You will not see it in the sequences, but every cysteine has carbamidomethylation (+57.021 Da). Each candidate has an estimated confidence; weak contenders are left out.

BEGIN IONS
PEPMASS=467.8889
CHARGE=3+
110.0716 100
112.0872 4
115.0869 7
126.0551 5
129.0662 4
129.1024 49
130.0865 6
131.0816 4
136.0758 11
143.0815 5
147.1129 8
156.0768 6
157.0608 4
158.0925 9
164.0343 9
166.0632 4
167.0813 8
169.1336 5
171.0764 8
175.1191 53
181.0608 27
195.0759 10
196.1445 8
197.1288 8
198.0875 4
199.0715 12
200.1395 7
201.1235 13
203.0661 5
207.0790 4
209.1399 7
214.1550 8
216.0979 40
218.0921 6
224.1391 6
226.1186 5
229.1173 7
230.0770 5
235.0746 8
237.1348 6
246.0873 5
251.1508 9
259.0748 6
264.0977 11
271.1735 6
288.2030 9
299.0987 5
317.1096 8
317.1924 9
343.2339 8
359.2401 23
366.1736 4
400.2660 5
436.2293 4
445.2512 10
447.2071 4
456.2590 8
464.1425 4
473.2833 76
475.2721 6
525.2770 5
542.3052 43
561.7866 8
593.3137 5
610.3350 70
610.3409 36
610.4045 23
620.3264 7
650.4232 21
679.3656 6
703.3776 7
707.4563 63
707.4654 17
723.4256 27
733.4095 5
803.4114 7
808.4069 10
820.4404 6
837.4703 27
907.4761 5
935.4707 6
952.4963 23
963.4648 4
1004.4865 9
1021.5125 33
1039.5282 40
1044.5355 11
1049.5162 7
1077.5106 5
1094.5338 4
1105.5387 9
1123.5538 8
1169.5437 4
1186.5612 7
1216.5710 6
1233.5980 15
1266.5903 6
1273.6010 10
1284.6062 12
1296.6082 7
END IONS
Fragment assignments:
mz,ion
175.1191,y1
288.2030,y2
359.2401,y3
473.2833,y4
610.3409,y5
723.4256,y6
837.4703,y7
952.4963,y8
1039.5282,y9
1186.5612,y10
216.0979,b2
158.0925,y1-17
271.1735,y2-17
456.2590,y4-17
593.3137,y5-17
820.4404,y7-17
935.4707,y8-17
1021.5125,y9-18
1169.5437,y10-17
1296.6082,y11-18
198.0875,b2-18
199.0715,b2-17
203.0661,internal-SD
207.0790,internal-M[Oxidation]S-28
230.0770,internal-DN
235.0746,internal-M[Oxidation]S
251.1508,internal-LH
299.0987,internal-SDN-18
317.1096,internal-SDN
436.2293,internal-LHNA
464.1425,internal-M[Oxidation]SDN
110.0716,imm. H
112.0872,imm. R-17
What it could be:
- SQM[Oxidation]SDNLHNAIR	0.99
Mods: oxidation on M3
Chemical formula: C55H92N20O21S
Precursor mass error: -1.3 ppm
Intensity explained: 46%
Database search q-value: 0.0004
Neutral mass: 1400.645 Da
Residues whose order the peaks leave open: S1-Q2

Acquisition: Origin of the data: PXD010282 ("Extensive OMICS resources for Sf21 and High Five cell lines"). Species in the dataset: Spodoptera frugiperda and Trichoplusia ni. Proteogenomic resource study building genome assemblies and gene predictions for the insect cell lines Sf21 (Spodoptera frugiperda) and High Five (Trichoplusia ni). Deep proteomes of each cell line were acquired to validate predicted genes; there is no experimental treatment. Recorded for this sample: strain: Sf21; material: cells; extract: tryptic peptides, high pH reversed-phase prefractionated; method: MaxQuant Andromeda peak list, HCD FTMS. The digest was prepared with trypsin. Charge deconvolution was applied to those fragments whose charge was readable.